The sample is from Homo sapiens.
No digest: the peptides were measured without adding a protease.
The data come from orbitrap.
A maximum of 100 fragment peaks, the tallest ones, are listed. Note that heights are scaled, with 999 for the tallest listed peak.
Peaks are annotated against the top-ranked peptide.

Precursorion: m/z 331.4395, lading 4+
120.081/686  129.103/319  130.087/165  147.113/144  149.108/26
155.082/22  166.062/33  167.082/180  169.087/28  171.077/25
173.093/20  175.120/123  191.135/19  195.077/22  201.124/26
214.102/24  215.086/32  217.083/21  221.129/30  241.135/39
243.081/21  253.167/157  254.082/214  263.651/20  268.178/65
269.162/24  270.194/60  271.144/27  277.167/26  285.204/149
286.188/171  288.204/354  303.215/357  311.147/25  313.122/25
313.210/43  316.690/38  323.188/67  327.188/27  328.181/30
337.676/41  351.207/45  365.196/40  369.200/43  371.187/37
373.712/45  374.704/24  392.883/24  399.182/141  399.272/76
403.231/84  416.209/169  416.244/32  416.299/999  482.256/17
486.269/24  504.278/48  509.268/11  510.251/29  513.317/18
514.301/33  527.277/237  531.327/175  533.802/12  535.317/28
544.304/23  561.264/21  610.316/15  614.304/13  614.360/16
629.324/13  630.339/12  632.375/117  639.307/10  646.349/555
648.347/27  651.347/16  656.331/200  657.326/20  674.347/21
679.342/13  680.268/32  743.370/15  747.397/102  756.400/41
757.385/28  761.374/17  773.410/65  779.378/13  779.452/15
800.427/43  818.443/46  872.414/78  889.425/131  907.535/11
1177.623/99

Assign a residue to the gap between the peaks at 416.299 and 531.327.
The gap comes to 115.028. The residue that fits is aspartate (D), residue mass 115.027.

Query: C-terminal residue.
Lysine [K].

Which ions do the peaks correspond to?
147.113 [y1 +K], 303.215 [y2 +R], 416.299 [y3 +I], 531.327 [y4 +D], 632.375 [y5 +T], 316.690 [y5^2+], 907.535 [y7 +KF], 416.209 [b3 +QMR], 544.304 [b4 +K], 392.883 [b9^3+], 129.103 [y1-H2O], 130.087 [y1-NH3], 285.204 [y2-H2O], 286.188 [y2-NH3], 399.272 [y3-NH3], 513.317 [y4-H2O], 514.301 [y4-NH3], 614.360 [y5-H2O], 243.081 [b2-NH3], 399.182 [b3-NH3], 527.277 [b4-NH3], 263.651 [b4-H2O^2+], 674.347 [b5-NH3], 337.676 [b5-NH3^2+], 327.188 [precursor-NH3^4+], 217.083 [int(TD)], 270.194 [int(IR)], 416.244 [int(MRK)], 486.269 [int(TDIR)], 120.081 [immonium F]

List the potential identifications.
{"QMRKFTDIRK": "99%"}